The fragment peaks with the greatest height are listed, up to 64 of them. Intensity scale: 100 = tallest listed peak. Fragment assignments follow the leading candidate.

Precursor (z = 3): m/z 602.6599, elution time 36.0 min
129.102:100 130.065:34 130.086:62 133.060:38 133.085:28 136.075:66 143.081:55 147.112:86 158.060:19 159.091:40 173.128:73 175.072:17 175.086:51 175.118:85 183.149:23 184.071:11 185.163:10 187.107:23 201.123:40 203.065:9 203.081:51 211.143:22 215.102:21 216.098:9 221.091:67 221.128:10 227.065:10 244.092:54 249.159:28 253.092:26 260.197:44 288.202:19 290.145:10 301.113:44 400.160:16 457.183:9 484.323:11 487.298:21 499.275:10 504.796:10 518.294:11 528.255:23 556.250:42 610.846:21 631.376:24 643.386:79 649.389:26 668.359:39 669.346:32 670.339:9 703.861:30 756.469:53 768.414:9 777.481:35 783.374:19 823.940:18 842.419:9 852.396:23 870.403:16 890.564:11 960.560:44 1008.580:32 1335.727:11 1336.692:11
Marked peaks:
ion	m/z
y1 +K	147.112
y2 +L	260.197
y5 +EFL	649.389
y6 +K	777.481
y7 +I	890.564
y10^2+ +SDQ	610.846
y11^2+ +D	668.359
y13^2+ +SL	768.414
b2 +AA	143.081
y1-H2O	129.102
y1-NH3	130.086
y5-H2O	631.376
y14-NH3^2+	823.940
int(IKEF)	518.294
Leading candidate: AAQSLDSDQIKEFLLK
How sure: 99%
Runners-up: n/a
Mods: none
Molecular formula: C80H132N20O27
Calculated mass: 1804.9571 Da
Intensity explained: 27%
Backbone bonds with an ion: 9 of 15
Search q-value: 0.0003
Source protein: MAP-homologous protein 1 (MHP1, P43638)
Residues: 1268-1283
Measured neutral mass: 1804.958 Da
Likely also present: DQGFLGVVNVR/2 at m/z 602.33, with y1 175.118, b2 244.092, b3 301.113, y4 487.298, y6 643.386, y7 756.469, y9 960.560

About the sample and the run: Species: Saccharomyces cerevisiae. Recorded for this sample: material: purified Dot1p protein (gel band). The proteins had been digested by trypsin. Instrument: Q Exactive HF.